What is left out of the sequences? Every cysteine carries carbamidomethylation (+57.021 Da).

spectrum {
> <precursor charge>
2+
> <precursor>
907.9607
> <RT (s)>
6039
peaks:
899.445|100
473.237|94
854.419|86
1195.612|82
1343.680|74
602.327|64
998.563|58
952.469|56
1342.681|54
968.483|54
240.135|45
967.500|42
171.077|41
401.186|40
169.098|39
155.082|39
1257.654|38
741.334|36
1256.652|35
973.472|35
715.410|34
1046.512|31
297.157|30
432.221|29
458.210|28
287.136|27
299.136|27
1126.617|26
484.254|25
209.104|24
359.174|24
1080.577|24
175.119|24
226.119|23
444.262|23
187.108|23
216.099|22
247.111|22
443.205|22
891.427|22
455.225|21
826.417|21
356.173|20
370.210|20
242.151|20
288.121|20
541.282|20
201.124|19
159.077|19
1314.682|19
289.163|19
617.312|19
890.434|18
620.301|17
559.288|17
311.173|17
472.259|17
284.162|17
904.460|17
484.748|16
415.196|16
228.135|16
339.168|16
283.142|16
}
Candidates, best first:
1) AHFSPSNIILDFPAAGSA 0.99
Theoretical neutral mass: 1813.8999 Da; Mass error: +3.8 ppm; Matched intensity: 47%; Bond coverage: 9 of 17; Protein: Sulfhydryl oxidase 1 (QSOX1, O00391); Protein positions: 533-550; Organism: Homo sapiens; Specificity: one end was not made by the enzyme; Order not fixed by the main ion series: A1-H2, P5-N7, P13-A18
Interpreted peaks: {"159.077": "y2-H2O", "209.104": "b2", "216.099": "y3-H2O", "240.135": "int. PAA", "287.136": "y4-H2O", "297.157": "int. PAAG", "299.136": "int. PSN", "356.173": "b3", "443.205": "b4", "455.225": "y6-H2O", "473.237": "y6", "484.254": "b9²⁺", "620.301": "y7", "741.334": "b7", "826.417": "a8", "854.419": "b8", "899.445": "parent-NH3²⁺", "967.500": "b9", "1080.577": "b10", "1195.612": "b11", "1257.654": "y13-H2O", "1314.682": "a12", "1342.681": "b12", "1343.680": "b12+i"}

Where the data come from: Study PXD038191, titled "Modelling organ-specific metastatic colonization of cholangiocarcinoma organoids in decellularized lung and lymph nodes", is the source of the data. The material is from Homo sapiens. enzyme=trypsin. Acquired on Orbitrap Fusion Lumos with HCD.